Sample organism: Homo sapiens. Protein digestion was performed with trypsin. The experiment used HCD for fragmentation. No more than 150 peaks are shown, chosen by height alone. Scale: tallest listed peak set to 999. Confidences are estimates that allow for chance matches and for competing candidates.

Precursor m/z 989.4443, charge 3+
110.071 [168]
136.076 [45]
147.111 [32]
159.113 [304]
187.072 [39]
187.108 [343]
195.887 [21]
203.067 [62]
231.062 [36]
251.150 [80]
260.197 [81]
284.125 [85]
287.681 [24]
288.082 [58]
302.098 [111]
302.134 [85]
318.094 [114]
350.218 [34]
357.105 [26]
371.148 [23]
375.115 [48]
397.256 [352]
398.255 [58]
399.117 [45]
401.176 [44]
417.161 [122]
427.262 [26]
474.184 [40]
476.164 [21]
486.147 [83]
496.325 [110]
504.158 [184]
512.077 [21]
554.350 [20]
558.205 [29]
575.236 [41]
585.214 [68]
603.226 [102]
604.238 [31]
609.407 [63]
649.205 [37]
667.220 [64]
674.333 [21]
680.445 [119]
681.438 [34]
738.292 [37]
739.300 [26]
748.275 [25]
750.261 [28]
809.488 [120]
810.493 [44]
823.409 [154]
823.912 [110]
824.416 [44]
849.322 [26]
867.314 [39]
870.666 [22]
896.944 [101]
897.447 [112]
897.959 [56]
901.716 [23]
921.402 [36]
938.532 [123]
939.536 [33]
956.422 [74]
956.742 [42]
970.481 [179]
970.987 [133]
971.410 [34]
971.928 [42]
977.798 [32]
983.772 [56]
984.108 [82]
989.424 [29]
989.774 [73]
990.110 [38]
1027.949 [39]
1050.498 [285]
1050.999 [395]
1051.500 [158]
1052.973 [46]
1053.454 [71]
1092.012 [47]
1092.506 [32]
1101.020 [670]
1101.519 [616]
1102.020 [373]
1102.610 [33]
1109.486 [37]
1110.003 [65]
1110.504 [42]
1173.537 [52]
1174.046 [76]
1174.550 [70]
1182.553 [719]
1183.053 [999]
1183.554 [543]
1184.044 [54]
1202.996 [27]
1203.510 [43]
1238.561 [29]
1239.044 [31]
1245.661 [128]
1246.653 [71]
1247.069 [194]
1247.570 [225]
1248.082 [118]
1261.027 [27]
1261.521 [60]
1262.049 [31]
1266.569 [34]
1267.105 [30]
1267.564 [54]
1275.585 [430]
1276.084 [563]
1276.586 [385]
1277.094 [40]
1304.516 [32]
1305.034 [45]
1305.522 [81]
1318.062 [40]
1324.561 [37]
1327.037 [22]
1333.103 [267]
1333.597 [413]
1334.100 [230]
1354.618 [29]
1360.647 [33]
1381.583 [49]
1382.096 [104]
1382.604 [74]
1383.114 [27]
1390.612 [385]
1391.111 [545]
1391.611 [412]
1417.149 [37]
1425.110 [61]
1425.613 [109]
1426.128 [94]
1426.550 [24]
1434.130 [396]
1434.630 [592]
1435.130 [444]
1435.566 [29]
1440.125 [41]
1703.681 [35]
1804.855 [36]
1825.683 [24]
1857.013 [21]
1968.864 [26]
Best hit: VSDDGEYTC[+57.0215]FFREDGSYEEALVHLK (99%)
PTMs: carbamidomethylation on C9; Calculated mass: 2965.3076 Da; Error: +1.2 ppm; Cleavages seen: 19 of 24; Protein match: Butyrophilin subfamily 1 member A1 (BTN1A1, Q13410); Location: 116-140; Precursor neutral mass: 2965.311 Da; Residues the ladder does not order: R12-Y17
Annotation: y1 (147.111), y2 (260.197), y3 (397.256), y4 (496.325), y5 (609.407), y6 (680.445), y7 (809.488), y8 (938.532), y14^2+ (823.409), y15^2+ (896.944), y16^2+ (970.481), y17^2+ (1050.498), y18^2+ (1101.020), y19^2+ (1182.553), y20^2+ (1247.069), y21^2+ (1275.585), y22^2+ (1333.103), y23^2+ (1390.612), y24^2+ (1434.130), y24^3+ (956.422), b2 (187.108), b3 (302.134), b4 (417.161), b5 (474.184), b6 (603.226), y18-H2O^2+ (1092.012), y19-H2O^2+ (1173.537), y20-NH3^2+ (1238.561), y21-H2O^2+ (1266.569), y23-NH3^2+ (1382.096), y24-H2O^2+ (1425.110), b3-H2O (284.125), b6-H2O (585.214), b7-H2O (748.275), b8-H2O (849.322), a2 (159.113), prec-NH3^3+ (983.772), internal-GE (187.072), internal-SD (203.067), internal-DD (231.062), internal-HL (251.150), internal-DDG (288.082), internal-DGE (302.098), internal-SDD (318.094), internal-LVH (350.218), internal-SDDG (375.115), internal-RED (401.176), immonium H (110.071), immonium Y (136.076), y7 isotope (810.493), y14^2+ isotope (823.912), y14^2+ 2nd isotope (824.416), y15^2+ isotope (897.447), y8 isotope (939.536), y16^2+ isotope (970.987), prec-NH3^3+ isotope (984.108), y17^2+ isotope (1050.999), y17^2+ 2nd isotope (1051.500), y18-H2O^2+ isotope (1092.506), y18^2+ isotope (1101.519), y18^2+ 2nd isotope (1102.020), y19-H2O^2+ isotope (1174.046), y19-H2O^2+ 2nd isotope (1174.550), y19^2+ isotope (1183.053), y19^2+ 2nd isotope (1183.554), y20^2+ isotope (1247.570), y20^2+ 2nd isotope (1248.082), y21^2+ isotope (1276.084), y21^2+ 2nd isotope (1276.586), y21^2+ 3rd isotope (1277.094), y22^2+ isotope (1333.597), y22^2+ 2nd isotope (1334.100), y23-NH3^2+ isotope (1382.604), y23-NH3^2+ 2nd isotope (1383.114), y23^2+ isotope (1391.111), y23^2+ 2nd isotope (1391.611), y24-H2O^2+ isotope (1425.613), y24^2+ isotope (1434.630), y24^2+ 2nd isotope (1435.130)